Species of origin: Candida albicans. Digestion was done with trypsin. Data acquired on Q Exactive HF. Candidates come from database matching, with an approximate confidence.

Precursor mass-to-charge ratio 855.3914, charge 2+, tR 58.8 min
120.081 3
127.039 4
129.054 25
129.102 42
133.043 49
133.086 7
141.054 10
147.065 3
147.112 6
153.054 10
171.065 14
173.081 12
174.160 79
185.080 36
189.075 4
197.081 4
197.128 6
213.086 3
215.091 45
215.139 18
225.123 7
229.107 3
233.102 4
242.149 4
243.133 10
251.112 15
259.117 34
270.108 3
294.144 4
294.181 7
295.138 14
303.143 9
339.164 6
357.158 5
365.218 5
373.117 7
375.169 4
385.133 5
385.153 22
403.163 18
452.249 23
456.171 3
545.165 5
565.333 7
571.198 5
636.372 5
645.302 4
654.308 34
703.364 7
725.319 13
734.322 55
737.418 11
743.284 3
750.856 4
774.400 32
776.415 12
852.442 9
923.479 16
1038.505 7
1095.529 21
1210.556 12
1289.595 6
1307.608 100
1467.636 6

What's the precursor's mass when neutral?
1708.768 Da, obtained as 2 × (m/z − 1.00728).

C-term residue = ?
Lysine (K)

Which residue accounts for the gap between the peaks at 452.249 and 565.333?
The spacing of 113.084 matches leucine or isoleucine (L/I), whose residue mass is 113.084.

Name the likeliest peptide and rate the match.
EIC(+57.02)PN(+0.98)GDADTAISAFK, probability 0.99

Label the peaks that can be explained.
ion	m/z
y1	147.112
y2	294.181
y3	365.218
y4	452.249
y5	565.333
y6	636.372
y7	737.418
y8	852.442
y9	923.479
y10	1038.505
y11	1095.529
y12	1210.556
y13	1307.608
y13^2	654.308
y14	1467.636
y14^2	734.322
b2	243.133
b3	403.163
y1-H2O	129.102
y13-H2O	1289.595
y13-H2O^2	645.302
y14-H2O^2	725.319
b2-H2O	225.123
b3-H2O	385.153
a2	215.139
a3	375.169
internal PN(+0.98)	213.086
internal PN(+0.98)G	270.108
internal C(+57.02)PN(+0.98)	373.117
internal PN(+0.98)GD	385.133
internal PN(+0.98)GDA	456.171
internal PN(+0.98)GDAD	571.198
immonium F	120.081
immonium C(cam)	133.043

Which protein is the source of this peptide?
Covalently-linked cell wall protein 14 (SSR1, Q5AFN8), residues 64 to 79.